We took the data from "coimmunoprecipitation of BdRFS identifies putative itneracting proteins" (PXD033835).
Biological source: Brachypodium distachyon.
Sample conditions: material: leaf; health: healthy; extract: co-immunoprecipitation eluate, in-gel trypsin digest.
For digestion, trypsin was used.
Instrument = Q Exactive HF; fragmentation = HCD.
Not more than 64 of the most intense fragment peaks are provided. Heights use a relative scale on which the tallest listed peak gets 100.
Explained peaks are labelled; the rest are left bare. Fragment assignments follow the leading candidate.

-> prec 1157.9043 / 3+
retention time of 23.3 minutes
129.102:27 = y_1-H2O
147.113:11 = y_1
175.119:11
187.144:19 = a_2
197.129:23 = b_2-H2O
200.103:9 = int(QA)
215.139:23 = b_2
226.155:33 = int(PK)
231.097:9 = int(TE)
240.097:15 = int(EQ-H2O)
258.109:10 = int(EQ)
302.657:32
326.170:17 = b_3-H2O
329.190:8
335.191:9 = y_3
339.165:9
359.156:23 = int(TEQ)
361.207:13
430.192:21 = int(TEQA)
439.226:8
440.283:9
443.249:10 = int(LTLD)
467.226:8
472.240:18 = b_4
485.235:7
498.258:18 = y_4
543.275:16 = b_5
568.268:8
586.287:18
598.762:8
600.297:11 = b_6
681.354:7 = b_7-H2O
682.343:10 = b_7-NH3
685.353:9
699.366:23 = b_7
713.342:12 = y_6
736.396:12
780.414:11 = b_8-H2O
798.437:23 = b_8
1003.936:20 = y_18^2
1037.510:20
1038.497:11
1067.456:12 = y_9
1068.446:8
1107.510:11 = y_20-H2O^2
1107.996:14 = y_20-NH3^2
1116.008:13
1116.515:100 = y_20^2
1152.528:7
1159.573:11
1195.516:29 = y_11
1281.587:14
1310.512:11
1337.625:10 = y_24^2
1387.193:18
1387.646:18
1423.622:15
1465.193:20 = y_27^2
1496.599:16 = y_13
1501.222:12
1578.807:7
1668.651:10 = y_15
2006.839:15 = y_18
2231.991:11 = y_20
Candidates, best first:
* ITEQAGVVLTLDPKPIQGDWN(+0.98)GAGC(+57.02)HTNYSTK: high, 98%
Modified residues: deamidation on N21 and carbamidomethylation on C25; Formula: C151H235N41O51S; Explained intensity: 68%; Bond coverage: 16 of 31; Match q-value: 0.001; Protein's organism: Brachypodium distachyon